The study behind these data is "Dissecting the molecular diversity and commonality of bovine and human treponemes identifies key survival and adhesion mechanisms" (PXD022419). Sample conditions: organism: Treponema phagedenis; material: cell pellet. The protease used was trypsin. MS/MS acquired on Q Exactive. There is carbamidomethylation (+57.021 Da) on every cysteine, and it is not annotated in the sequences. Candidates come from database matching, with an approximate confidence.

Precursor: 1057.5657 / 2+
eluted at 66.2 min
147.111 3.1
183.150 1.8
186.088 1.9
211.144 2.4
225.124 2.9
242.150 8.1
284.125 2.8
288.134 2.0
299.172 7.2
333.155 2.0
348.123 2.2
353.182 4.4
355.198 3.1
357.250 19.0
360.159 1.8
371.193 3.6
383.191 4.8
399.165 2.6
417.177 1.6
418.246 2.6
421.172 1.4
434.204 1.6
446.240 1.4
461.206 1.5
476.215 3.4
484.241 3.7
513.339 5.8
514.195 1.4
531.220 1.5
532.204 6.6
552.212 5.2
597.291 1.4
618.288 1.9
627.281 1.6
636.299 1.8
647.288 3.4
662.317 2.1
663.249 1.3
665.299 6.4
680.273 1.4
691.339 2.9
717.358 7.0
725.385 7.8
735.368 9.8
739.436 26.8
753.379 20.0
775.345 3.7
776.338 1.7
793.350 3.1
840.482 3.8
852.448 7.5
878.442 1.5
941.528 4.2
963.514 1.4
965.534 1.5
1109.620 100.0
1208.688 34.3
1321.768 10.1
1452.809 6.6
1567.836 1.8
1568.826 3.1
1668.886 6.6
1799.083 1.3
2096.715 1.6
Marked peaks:
147.111 → y1
183.150 → PI-CO internal
186.088 → QG internal
211.144 → PI internal
225.124 → b2-NH3
242.150 → b2
284.125 → PEG internal
299.172 → b3
333.155 → QGF internal
348.123 → TDM internal
357.250 → y3
360.159 → DMI internal
371.193 → PATT internal
383.191 → PEGV internal
418.246 → a4
421.172 → GFTD internal
434.204 → QGFT internal
446.240 → b4
461.206 → TDMI internal
513.339 → y5
597.291 → PATTPE internal
662.317 → b6
739.436 → y7
775.345 → b7-H2O
793.350 → b7
840.482 → y8
941.528 → y9
1109.620 → y11
1208.688 → y12
1321.768 → y13
1452.809 → y14
1567.836 → y15
1668.886 → y16
Peptide call: LQGFTDMIVPATTPEGVPIK
Confidence: confident
Theoretical neutral mass: 2113.1129 Da; Bonds covered: 14 of 19; Protein match: Leucine-rich repeat domain-containing protein (FUT82_03380, A0A0B7GWD2); Location: 31-50; Neutral mass: 2113.117 Da; Residues whose order the peaks leave open: L1-Q2, P10-A11, P14-E15, G16-V17, P18-I19